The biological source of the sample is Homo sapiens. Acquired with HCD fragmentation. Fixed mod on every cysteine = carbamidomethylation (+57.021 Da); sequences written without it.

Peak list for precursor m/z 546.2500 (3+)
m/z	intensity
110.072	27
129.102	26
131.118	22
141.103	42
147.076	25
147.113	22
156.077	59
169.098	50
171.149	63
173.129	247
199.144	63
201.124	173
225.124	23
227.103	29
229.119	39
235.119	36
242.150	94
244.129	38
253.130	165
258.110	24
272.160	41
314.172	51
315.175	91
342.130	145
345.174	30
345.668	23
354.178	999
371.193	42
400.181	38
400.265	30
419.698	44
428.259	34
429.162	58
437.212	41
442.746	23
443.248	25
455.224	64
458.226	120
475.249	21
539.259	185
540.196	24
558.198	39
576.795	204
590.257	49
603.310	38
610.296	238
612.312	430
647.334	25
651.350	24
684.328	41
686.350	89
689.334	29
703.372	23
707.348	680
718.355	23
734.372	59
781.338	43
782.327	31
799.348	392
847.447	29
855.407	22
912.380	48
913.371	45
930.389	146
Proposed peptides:
#1 LQESPEDMPAGQTPH: 99%
Chemical formula: C68H105N19O26S
Protein: DNA replication licensing factor MCM4 (MCM4, P33991)
Location: 354-368
Species: Homo sapiens
Measured neutral mass: 1635.728 Da
Stretches of unproven order: L1-Q2, P5-D7, G11-Q12
What each peak is: 110.07 = immonium H, 141.10 = internal PA-CO, 156.08 = y1+, 169.10 = internal PA, 225.12 = b2-NH3+, 227.10 = internal PE, 235.12 = y2-H2O+, 242.15 = b2+, 253.13 = y2+, 258.11 = internal QE, 342.13 = internal PED, 345.17 = y7-H2O++, 345.67 = y7-NH3++, 354.18 = y3+, 371.19 = b3+, 419.70 = y8++, 429.16 = internal SPED, 455.22 = internal PAGQT, 458.23 = b4+, 539.26 = y5+, 590.26 = y11++, 610.30 = y6+, 689.33 = y7-H2O+, 707.35 = y7+, 781.34 = b7-H2O+, 782.33 = b7-NH3+, 799.35 = b7+, 912.38 = b8-H2O+, 913.37 = b8-NH3+, 930.39 = b8+